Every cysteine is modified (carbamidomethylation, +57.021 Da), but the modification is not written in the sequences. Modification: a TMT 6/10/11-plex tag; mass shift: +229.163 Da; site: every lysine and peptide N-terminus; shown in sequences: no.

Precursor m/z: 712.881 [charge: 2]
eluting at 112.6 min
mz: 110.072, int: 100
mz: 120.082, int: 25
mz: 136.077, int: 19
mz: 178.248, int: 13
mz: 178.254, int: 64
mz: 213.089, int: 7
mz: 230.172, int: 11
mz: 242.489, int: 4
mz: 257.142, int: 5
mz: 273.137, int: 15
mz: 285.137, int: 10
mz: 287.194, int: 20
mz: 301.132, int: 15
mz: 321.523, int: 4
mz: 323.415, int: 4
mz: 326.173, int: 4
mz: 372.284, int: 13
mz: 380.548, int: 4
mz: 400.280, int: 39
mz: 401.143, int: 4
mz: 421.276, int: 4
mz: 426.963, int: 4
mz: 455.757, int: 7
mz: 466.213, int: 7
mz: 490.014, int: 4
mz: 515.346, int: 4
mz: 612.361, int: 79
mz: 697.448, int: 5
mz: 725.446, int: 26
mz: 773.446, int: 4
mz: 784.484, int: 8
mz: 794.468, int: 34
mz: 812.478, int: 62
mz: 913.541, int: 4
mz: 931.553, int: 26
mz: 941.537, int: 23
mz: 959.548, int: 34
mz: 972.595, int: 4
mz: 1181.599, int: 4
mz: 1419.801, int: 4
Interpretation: GLPDISFHYF, 99%
Chemical formula: C67[13C]4H98N13[15N]O17 | Monoisotopic mass: 1423.7339 Da | Bonds covered: 6 of 9 | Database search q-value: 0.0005 | From protein: PhoH-like protein (Dhaf_4280, B8FUL5) | Protein positions: 285-294
Fragment annotation:
mz: 110.072, int: 100 "imm H"
mz: 120.082, int: 25 "imm F"
mz: 136.077, int: 19 "imm Y"
mz: 178.248, int: 13 "?"
mz: 178.254, int: 64 "?"
mz: 213.089, int: 7 "internal PD"
mz: 230.172, int: 11 "cleaved tag"
mz: 242.489, int: 4 "?"
mz: 257.142, int: 5 "internal FH-CO"
mz: 273.137, int: 15 "internal HY-CO"
mz: 285.137, int: 10 "internal FH"
mz: 287.194, int: 20 "b1"
mz: 301.132, int: 15 "internal HY"
mz: 321.523, int: 4 "?"
mz: 323.415, int: 4 "?"
mz: 326.173, int: 4 "internal LPD"
mz: 372.284, int: 13 "a2"
mz: 380.548, int: 4 "?"
mz: 400.280, int: 39 "b2"
mz: 401.143, int: 4 "?"
mz: 421.276, int: 4 "?"
mz: 426.963, int: 4 "?"
mz: 455.757, int: 7 "?"
mz: 466.213, int: 7 "y3"
mz: 490.014, int: 4 "?"
mz: 515.346, int: 4 "?"
mz: 612.361, int: 79 "b4"
mz: 697.448, int: 5 "a5"
mz: 725.446, int: 26 "b5"
mz: 773.446, int: 4 "?"
mz: 784.484, int: 8 "a6"
mz: 794.468, int: 34 "b6-H2O"
mz: 812.478, int: 62 "b6"
mz: 913.541, int: 4 "?"
mz: 931.553, int: 26 "a7"
mz: 941.537, int: 23 "b7-H2O"
mz: 959.548, int: 34 "b7"
mz: 972.595, int: 4 "?"
mz: 1181.599, int: 4 "?"
mz: 1419.801, int: 4 "?"

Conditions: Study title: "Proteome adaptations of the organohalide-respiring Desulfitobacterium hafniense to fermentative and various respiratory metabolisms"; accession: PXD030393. The sample comes from Desulfitobacterium hafniense DCB-2. Sample conditions: strain: DCB-2; material: cells; extract: OFF-Gel peptide fraction; fraction: 04. The protein sample was treated with trypsin for digestion. Instrument and fragmentation method: Orbitrap Fusion Lumos, HCD.